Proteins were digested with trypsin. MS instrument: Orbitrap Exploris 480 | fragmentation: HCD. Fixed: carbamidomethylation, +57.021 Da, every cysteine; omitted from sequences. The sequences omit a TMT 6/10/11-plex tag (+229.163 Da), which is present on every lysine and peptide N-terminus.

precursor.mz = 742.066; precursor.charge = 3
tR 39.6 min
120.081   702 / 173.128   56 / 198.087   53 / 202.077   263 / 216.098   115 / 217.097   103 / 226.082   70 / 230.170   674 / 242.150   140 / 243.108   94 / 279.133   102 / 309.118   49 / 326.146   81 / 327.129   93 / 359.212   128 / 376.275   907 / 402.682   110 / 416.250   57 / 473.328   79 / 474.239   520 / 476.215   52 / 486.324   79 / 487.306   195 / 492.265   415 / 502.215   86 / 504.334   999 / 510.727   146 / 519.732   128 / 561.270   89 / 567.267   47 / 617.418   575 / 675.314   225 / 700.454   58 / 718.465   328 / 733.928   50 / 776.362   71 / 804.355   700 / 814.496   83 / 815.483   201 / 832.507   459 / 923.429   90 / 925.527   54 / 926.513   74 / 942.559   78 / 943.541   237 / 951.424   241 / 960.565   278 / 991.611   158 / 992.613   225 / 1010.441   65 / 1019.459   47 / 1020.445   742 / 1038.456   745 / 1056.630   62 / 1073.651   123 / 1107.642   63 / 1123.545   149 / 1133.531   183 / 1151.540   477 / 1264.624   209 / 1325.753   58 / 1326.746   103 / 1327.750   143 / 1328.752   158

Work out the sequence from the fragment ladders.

With a charge of 3+, the precursor at m/z 742.066 amounts to 2223.176 Da as a neutral molecule.

Reading from the C-terminal end, the y series starts at water plus a proton (19.018):
y1 376.275: +357.257 = K(+229.16)
y2 504.334: +128.059 = Q
y3 617.418: +113.084 = L/I
y4 718.465: +101.047 = T
y5 832.507: +114.042 = N
y6 960.565: +128.058 = Q
y7 1073.651: +113.086 = L/I
Gap between the last y ion and the whole peptide (MH+): 1150.53 = an unread stretch

Take a proton (1.007) as the start and read the b series from the N-terminus:
b1 359.212: +358.205 = E with the terminal +229.16
b2 474.239: +115.027 = a gap consistent with D
b3 561.270: +87.031 = S
b4 675.314: +114.044 = N
b5 804.355: +129.041 = E
b6 951.424: +147.069 = F
b7 1038.456: +87.032 = S
b8 1151.540: +113.084 = L/I
b9 1264.624: +113.084 = L/I

Reading, N- to C-terminus: E[115.027 Da]SNEFSLLQNTLQK (unresolved stretches are given as masses). Mass does not tell L from I, so L stands for either.

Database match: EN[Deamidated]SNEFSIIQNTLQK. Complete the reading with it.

115.027 Da is N[Deamidated], whose residues add up to 115.027.
The peptide's calculated mass is 2223.179 Da.

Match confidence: secure
What each peak is: F immonium at 120.08 | int(NT-H2O) at 198.09 | int(NT) at 216.10 | intact tag at 230.17 | int(IQ) at 242.15 | int(QN) at 243.11 | b1 at 359.21 | y1 at 376.28 | b2 at 474.24 | y2-H2O at 486.32 | y2-NH3 at 487.31 | y2 at 504.33 | b3 at 561.27 | y3 at 617.42 | b4 at 675.31 | y4-H2O at 700.45 | y4 at 718.47 | a5 at 776.36 | b5 at 804.36 | y5-H2O at 814.50 | y5-NH3 at 815.48 | y5 at 832.51 | a6 at 923.43 | y6-H2O at 942.56 | y6-NH3 at 943.54 | b6 at 951.42 | y6 at 960.57 | b7-H2O at 1020.45 | b7 at 1038.46 | y7-NH3 at 1056.63 | y7 at 1073.65 | a8 at 1123.55 | b8-H2O at 1133.53 | b8 at 1151.54 | b9 at 1264.62